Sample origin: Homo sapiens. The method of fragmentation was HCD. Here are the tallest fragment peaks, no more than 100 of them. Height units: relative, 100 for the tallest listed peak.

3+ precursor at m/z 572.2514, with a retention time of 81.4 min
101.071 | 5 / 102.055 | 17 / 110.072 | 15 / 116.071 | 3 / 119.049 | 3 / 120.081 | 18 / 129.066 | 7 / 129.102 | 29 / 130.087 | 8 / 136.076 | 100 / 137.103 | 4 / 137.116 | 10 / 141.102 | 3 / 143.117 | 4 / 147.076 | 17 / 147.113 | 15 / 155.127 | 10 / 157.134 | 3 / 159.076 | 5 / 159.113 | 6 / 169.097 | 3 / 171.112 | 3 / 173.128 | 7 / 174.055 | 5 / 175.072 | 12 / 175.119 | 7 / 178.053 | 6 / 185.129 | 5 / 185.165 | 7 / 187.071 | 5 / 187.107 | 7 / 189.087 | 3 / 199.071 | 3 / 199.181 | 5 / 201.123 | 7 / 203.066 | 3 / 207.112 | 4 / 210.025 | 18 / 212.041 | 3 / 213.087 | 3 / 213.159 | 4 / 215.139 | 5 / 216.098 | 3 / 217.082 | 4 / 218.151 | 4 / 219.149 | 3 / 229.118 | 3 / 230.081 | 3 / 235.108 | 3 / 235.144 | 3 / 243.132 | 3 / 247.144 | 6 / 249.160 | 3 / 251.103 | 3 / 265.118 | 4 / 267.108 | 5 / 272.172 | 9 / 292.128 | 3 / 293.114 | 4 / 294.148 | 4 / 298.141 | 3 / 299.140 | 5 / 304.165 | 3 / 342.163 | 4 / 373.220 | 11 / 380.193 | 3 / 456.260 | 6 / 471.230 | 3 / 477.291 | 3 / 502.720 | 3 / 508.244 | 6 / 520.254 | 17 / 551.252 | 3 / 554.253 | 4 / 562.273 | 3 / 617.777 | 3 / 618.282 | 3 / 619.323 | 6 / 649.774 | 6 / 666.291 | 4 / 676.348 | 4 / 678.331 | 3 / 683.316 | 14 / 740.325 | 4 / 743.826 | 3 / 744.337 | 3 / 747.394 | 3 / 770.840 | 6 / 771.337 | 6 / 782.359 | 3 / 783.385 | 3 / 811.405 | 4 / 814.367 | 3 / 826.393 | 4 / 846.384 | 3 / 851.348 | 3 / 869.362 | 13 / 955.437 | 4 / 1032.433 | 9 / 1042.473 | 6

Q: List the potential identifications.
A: SSLEHEGEYYM(ox)TPR - 0.99

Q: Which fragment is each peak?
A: 175.12 y1; 272.17 y2; 373.22 y3; 520.25 y4; 683.32 y5; 342.16 y5++; 846.38 y6; 649.77 y10++; 770.84 y12++; 814.37 y13++; 175.07 b2; 554.25 b5; 740.33 b7; 869.36 b8; 1032.43 b9; 456.26 y4-CH4SO; 619.32 y5-CH4SO; 666.29 y5-NH3; 617.78 y10-CH4SO++; 782.36 y13-CH4SO++; 851.35 b8-H2O; 147.08 a2; 380.19 int LEH; 102.06 immonium E; 110.07 immonium H; 136.08 immonium Y; 618.28 y10-CH4SO++ isotope; 771.34 y12++ isotope